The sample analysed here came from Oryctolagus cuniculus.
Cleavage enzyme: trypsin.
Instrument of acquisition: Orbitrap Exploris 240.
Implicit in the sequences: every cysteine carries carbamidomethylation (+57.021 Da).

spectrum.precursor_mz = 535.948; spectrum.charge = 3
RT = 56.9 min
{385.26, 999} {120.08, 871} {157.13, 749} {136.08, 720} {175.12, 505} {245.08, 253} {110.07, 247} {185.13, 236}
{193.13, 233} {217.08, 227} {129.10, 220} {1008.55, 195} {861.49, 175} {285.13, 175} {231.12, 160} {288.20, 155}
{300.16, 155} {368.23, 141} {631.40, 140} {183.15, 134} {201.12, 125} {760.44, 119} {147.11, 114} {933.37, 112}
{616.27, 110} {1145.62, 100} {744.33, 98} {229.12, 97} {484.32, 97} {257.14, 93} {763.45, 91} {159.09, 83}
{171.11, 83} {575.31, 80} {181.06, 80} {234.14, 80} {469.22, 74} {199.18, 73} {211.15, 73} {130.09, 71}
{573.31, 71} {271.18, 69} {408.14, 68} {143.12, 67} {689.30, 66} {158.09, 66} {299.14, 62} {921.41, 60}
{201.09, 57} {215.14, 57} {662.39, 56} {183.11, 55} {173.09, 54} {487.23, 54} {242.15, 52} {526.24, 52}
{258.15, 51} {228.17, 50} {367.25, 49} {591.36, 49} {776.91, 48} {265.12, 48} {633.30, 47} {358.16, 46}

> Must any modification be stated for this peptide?
None.

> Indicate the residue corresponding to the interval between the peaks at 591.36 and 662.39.
Between the peaks lies a gap of 71.03, matching alanine (A), for which the residue mass is 71.04.

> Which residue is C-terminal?
K = lysine.

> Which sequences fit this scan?
- HFTTEQVTAMLLSK | 0.99

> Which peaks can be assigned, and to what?
* 110.07 = H immonium
* 120.08 = F immonium
* 129.10 = y1-H2O
* 130.09 = y1-NH3
* 147.11 = y1
* 234.14 = y2
* 257.14 = a2
* 285.13 = b2
* 469.22 = b4-H2O
* 487.23 = b4
* 591.36 = y5
* 616.27 = b5
* 662.39 = y6
* 744.33 = b6
* 763.45 = y7
Likely interfering peptide: ALDEYYDKHFTEFVPLR (4+), giving y1 175.12, b2 185.13, y2 288.20, b3 300.16, y3 385.26, y4 484.32, y5 631.40, y6 760.44, y7 861.49, y8 1008.55